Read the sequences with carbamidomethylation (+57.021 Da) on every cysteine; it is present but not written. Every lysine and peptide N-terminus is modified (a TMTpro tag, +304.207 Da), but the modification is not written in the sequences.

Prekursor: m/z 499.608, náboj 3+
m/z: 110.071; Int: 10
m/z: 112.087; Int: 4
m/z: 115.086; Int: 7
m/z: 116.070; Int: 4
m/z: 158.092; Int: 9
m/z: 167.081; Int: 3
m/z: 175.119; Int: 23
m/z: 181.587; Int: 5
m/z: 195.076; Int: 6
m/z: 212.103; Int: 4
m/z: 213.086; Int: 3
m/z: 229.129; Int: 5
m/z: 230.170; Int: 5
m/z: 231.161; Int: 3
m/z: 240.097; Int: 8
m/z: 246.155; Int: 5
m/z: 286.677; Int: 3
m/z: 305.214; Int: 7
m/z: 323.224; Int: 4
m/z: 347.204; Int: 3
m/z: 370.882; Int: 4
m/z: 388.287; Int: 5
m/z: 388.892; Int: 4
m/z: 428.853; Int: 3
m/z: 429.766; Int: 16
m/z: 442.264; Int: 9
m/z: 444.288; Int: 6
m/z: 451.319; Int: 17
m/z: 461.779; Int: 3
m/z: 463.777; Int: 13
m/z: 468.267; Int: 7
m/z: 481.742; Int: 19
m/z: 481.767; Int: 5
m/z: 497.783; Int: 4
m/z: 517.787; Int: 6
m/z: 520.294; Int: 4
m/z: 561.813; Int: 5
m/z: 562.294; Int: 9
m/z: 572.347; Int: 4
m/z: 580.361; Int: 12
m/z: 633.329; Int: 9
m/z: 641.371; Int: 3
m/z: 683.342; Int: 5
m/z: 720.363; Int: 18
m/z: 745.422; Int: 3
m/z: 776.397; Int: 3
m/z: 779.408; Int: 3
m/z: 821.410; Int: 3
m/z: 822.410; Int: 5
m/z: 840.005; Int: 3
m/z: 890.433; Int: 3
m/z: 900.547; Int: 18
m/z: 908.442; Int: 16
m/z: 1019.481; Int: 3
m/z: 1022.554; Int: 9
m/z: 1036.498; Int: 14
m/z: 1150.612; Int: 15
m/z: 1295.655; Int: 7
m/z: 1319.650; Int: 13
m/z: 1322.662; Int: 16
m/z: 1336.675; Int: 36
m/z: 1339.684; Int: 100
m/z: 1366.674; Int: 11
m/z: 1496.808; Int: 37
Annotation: 1496.808: prec, 175.119: y1, 720.363: y7, 908.442: y9, 1150.612: b8, 1036.498: y10, 1022.554: b7, 562.294: y5, 158.092: y1-NH3, 633.329: y6, 468.267: b6^2, 305.214: cleaved tag, 229.129: y2-NH3, 246.155: y2, 572.347: b2-NH3, 112.087: Imm-R-NH3, 347.204: y3, 890.433: y9-H2O, 1019.481: y10-NH3, 231.161: b1^2, 286.677: b2-NH3^2, 821.410: y8
Candidate: RQSTSASQTAR (99%)
Modifications: only the fixed ones
Formula: C53[13C]7H106N20[15N]2O22
Theoretical neutral mass: 1495.8028 Da
Share of listed intensity explained: 33%
Cleavages seen: 10 of 10
Species: Mus musculus
Neutral mass: 1495.802 Da
Stretches of unproven order: none

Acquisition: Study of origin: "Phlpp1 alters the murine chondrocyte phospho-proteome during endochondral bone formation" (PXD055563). In terms of species, the sample is from Mus musculus. Proteolysis was carried out with trypsin. Run on Orbitrap Fusion Lumos.